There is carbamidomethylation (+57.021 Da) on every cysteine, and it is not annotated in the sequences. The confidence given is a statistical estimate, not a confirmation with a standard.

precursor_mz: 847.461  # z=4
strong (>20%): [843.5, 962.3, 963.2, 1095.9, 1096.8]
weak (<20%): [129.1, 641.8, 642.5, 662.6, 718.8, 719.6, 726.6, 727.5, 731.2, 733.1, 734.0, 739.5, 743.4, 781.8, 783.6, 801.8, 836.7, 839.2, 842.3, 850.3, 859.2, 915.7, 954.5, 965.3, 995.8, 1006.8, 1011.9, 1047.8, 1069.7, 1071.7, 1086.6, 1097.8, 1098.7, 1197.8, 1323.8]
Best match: RLGNTALGGGGDKPAVPQLVVDEVVVVDDGRQR
ID confidence: 90%
Also possible: none close
Mods: none
Molecular formula: C144H244N46O48
Matched intensity: 51%
Backbone bonds with an ion: 8 of 32
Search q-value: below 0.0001
Protein match: Uncharacterized protein (TGME49_295420, A0A125YIK6)
Taxon: Toxoplasma gondii
Precursor neutral mass: 3385.815 Da
Residues whose order the peaks leave open: R1-L7, P14-A15, Q18-R33
Ion assignments: y_17++ (962.3); y_17+++ (641.8); y_18++ (1011.9); y_20++ (1095.9); y_20+++ (731.2); b_7 (726.6); b_8 (783.6); b_11 (954.5); b_12 (1069.7); b_13 (1197.8); b_16++ (733.1); b_17++ (781.8); b_18-H2O++ (836.7); a_1 (129.1); y_13++ or b_23-H2O+++ (743.4); b_7 isotope (727.5)

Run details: The sample is from Toxoplasma gondii. Enzymatic digestion was performed using trypsin. Instrument used: Orbitrap Eclipse. Fragments were measured at unit resolution, so match them within 0.5 m/z.